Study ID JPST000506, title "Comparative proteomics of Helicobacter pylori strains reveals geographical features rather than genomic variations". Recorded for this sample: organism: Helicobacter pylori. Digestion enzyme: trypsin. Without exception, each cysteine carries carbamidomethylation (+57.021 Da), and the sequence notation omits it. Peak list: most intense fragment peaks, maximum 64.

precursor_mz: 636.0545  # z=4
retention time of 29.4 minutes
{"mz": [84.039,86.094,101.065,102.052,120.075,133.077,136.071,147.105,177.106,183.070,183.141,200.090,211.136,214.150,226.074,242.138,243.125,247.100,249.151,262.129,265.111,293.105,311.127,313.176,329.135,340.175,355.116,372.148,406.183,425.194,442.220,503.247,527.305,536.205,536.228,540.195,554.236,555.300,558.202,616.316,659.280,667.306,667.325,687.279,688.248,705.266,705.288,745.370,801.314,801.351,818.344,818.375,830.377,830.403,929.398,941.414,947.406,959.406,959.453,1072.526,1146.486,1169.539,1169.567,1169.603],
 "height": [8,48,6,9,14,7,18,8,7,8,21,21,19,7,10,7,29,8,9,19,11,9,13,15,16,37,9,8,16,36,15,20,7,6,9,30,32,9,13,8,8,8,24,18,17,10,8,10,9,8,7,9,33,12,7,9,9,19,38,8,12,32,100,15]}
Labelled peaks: 554.236 -> y(4), 667.325 -> y(5), 830.403 -> y(6), 959.453 -> y(7), 1072.526 -> y(8), 1169.567 -> y(9), 705.288 -> b(6), 818.375 -> b(7), 947.406 -> b(8), 1146.486 -> b(10), 536.228 -> y(4)-H2O, 941.414 -> y(7)-H2O, 540.195 -> b(5)-H2O, 687.279 -> b(6)-H2O, 688.248 -> b(6)-NH3, 801.351 -> b(7)-NH3, 929.398 -> b(8)-H2O, 503.247 -> internal-PIEY, 86.094 -> immonium L/I
Shortlist:
1. ENEQGFLEAQIIPIEYLEYDK (confident)
Modifications: none
Elemental formula: C116H173N25O39
Theoretical neutral mass: 2540.2323 Da
Explained intensity: 41%
Source protein: Lon protease (lon, A0A6F8EKQ1)
Location: 102-122
Taxon: Helicobacter pylori
Precursor neutral mass: 2540.189 Da